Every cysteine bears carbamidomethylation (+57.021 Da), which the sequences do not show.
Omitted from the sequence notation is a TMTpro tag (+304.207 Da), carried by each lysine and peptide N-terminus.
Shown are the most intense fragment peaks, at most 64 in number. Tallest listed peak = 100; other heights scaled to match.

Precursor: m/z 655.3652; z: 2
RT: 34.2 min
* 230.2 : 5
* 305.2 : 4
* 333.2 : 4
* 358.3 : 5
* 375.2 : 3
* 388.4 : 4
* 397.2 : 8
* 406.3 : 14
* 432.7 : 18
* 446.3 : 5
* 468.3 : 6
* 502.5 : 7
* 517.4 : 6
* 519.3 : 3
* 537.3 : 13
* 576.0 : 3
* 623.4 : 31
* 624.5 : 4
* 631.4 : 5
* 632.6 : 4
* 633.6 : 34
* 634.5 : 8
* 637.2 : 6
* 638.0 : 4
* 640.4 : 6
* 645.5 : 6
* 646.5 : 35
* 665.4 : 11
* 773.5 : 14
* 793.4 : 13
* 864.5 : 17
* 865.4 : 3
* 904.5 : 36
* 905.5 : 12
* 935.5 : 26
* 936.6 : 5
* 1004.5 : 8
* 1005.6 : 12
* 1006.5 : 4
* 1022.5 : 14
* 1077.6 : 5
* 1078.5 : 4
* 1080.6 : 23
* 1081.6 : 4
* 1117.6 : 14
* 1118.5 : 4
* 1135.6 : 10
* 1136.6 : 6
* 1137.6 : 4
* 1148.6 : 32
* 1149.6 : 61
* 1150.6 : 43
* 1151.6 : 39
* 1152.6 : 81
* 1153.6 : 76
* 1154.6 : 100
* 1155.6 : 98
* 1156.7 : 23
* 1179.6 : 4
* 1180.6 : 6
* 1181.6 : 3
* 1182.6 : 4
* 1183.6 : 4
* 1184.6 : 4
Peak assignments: y3-NH3 = 358.3, y3 = 375.2, b1 = 406.3, y4 = 446.3, y5 = 517.4, b2-H2O = 519.3, b2 = 537.3, y6 = 645.5, p-H2O++ = 646.5, b3 = 665.4, y7 = 773.5, b4 = 793.4, b5 = 864.5, b5 iso1 = 865.4, y8 = 904.5, y8 iso1 = 905.5, b6 = 935.5, b6 iso1 = 936.6, b7-H2O = 1004.5, b7-NH3 = 1005.6, b7-NH3 iso1 = 1006.5, b7 = 1022.5, b8-H2O = 1117.6, b8 = 1135.6, b8 iso1 = 1136.6
Best candidate: TMQQAASLR, probability 99%
Modified residues: only the fixed ones
Theoretical neutral mass: 1308.7145 Da
Precursor mass error: +1.1 ppm
Share of listed intensity explained: 28%
Bond coverage: 8 of 8
Protein match: Retinaldehyde-binding protein 1 (RLBP1, P12271)
Position in protein: 208-216

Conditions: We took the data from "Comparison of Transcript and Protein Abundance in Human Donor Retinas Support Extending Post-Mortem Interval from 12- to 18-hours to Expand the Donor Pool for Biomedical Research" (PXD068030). Sample organism: Homo sapiens. Sample conditions: material: retina (macular punch inferior to fovea); mixed in multiplex: post-mortem interval 12 h and 18 h, 7 donors; fraction: high pH fraction 22% acetonitrile. Protease used: trypsin. Run on Orbitrap Eclipse, fragmented with CID. Low-resolution MS/MS; allow 0.5 m/z on fragment masses.